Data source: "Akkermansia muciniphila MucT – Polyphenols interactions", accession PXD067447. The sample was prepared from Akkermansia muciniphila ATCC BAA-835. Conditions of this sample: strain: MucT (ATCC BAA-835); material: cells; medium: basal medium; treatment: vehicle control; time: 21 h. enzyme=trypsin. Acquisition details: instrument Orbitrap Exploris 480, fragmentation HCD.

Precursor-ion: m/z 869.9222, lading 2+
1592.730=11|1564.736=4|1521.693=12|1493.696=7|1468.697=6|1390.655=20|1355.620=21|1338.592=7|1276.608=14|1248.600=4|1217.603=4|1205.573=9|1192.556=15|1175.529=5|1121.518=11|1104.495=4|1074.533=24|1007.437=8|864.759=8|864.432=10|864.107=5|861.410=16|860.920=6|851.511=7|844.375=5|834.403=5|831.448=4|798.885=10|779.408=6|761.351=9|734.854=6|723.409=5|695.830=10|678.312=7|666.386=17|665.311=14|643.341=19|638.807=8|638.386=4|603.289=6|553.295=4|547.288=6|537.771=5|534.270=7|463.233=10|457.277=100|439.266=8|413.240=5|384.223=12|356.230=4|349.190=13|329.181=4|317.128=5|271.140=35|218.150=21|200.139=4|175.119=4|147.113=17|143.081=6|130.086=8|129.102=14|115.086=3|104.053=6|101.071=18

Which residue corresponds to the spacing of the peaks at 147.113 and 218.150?
The gap comes to 71.037. The residue that fits is alanine (A), residue mass 71.037.

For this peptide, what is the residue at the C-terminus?
That is lysine (K).

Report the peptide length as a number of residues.
Peptide length = 16 residues.

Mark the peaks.
y1 +K at 147.113; y2 +A at 218.150; y3 +M at 349.190; y4 +N at 463.233; y5 +A at 534.270; y6 +M at 665.311; y10 at 1121.518; y11 +A at 1192.556; y12 +Y at 1355.620; y12 2+ at 678.312; y13 +I at 1468.697; y13 2+ at 734.854; y14 2+ +Q at 798.885; y15 2+ +A at 834.403; b2 +AA at 143.081; b3 +Q at 271.140; b4 +I at 384.223; b5 +Y at 547.288; b8 +AGR at 831.448; b10 +QD at 1074.533; b10 2+ at 537.771; b11 +M at 1205.573; b11 2+ at 603.289; b12 +A at 1276.608; b12 2+ at 638.807; b13 +N at 1390.655; b13 2+ at 695.830; b14 +M at 1521.693; b14 2+ at 761.351; b15 +A at 1592.730; y1-H2O at 129.102; y1-NH3 at 130.086; y2-H2O at 200.139; y10-NH3 at 1104.495; y11-NH3 at 1175.529; y12-NH3 at 1338.592; a2 at 115.086; a4 at 356.230; a14 at 1493.696; a15 at 1564.736; precursor-H2O 2+ at 860.920; precursor-NH3 2+ at 861.410; int. MAN at 317.128; Q immonium at 101.071; M immonium at 104.053

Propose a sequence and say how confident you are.
AAQIYAGRQDMANMAK
Conf.: near certain, 99%

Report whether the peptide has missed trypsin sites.
Missed cleavages: 1; C-terminal to R8.

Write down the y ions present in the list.
y1, y2, y3, y4, y5, y6, y10, y11, y12, y13, y14 and y15.

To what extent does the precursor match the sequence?
The error is +0.5 ppm relative to the theoretical m/z of 869.9218.